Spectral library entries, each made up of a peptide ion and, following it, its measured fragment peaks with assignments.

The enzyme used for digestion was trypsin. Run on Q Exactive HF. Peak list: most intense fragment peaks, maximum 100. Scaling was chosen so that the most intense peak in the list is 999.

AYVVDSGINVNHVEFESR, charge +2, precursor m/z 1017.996
235.107 [999] = b2 / 207.112 [660] = a2 / 204.086 [528] / 138.055 [506] / 136.076 [438] = Imm-Y /
334.176 [432] = b3 / 262.151 [279] = y2 / 1602.742 [250] = y14 / 1230.583 [246] = y10 / 538.259 [213] = y4 /
903.430 [199] = y7 / 667.306 [190] = y5 / 766.372 [180] = y6 / 1487.710 [177] = y13 / 168.065 [175] /
126.055 [172] / 645.273 [143] / 129.102 [128] / 403.146 [118] / 175.119 [117] = y1 /
1400.691 [116] = y12 / 289.153 [115] / 171.149 [111] / 127.039 [102] / 186.076 [101] /
120.081 [98] = Imm-F / 803.384 [96] / 243.134 [94] / 283.139 [90] / 163.059 [84] /
314.171 [84] = int. VVD / 688.356 [81] / 916.466 [80] / 627.260 [78] / 1702.779 [77] /
229.118 [74] = int. VE / 558.259 [73] / 1116.529 [72] = y9 / 1130.598 [71] / 218.425 [71] /
1701.796 [67] / 358.161 [67] / 1029.553 [66] / 1213.570 [66] / 366.136 [66] /
514.178 [66] / 223.107 [64] / 302.839 [61] / 1961.977 [61] / 477.230 [60] = int. YVVD /
1481.590 [59] / 288.117 [57] / 668.300 [57] / 516.231 [56] / 263.136 [55] = int. YV /
201.124 [55] = int. VE-CO / 532.179 [55] / 381.145 [53] / 530.240 [53] / 904.451 [53] /
312.156 [53] / 144.064 [52] / 513.250 [52] / 185.092 [48] / 244.131 [48] /
130.050 [47] / 222.212 [46] / 149.570 [45] / 308.120 [45] / 158.619 [42] /
235.083 [40]
Estimated probability: 99%